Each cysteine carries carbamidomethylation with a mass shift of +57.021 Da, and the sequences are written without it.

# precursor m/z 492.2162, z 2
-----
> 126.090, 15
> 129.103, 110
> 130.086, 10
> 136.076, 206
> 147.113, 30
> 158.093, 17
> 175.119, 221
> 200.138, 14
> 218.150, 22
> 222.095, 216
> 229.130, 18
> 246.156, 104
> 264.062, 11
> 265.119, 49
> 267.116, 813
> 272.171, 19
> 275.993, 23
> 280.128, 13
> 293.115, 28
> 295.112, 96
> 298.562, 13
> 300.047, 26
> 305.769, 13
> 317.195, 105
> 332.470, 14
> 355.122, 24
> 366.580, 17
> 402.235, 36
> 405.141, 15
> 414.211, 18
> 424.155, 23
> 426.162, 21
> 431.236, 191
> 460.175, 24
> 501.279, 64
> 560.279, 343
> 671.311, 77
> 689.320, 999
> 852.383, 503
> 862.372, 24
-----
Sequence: MYEENAAR (confidence 99%)
Mods: none
Formula: C40H62N12O15S
Matched intensity: 83%
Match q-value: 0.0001
From protein: Mature parasite-infected erythrocyte surface antigen (PF3D7_0500800, Q8I492)
Organism: Plasmodium falciparum
Measured neutral mass: 982.418 Da
Explained peaks: 175.119 y1, 246.156 y2, 317.195 y3, 431.236 y4, 560.279 y5, 689.320 y6, 852.383 y7, 295.112 b2, 424.155 b3, 158.093 y1-NH3, 229.130 y2-NH3, 414.211 y4-NH3, 671.311 y6-H2O, 267.116 a2, 265.119 int YE-CO, 293.115 int YE, 136.076 Imm-Y

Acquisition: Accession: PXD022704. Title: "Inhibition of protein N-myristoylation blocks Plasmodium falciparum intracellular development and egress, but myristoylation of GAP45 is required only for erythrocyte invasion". The sample comes from Plasmodium falciparum 3D7. Conditions of this sample: strain: 3D7; material: schizont-stage parasites (saponin-lysed infected erythrocytes); treatment: vehicle (DMSO); time: 11 hours labelling, 34 to 45 hours post-invasion; medium: RPMI 1640 with Albumax II; extract: YnMyr-labelled proteins, neutravidin enriched. The protease used was trypsin. The spectra were recorded on Q Exactive.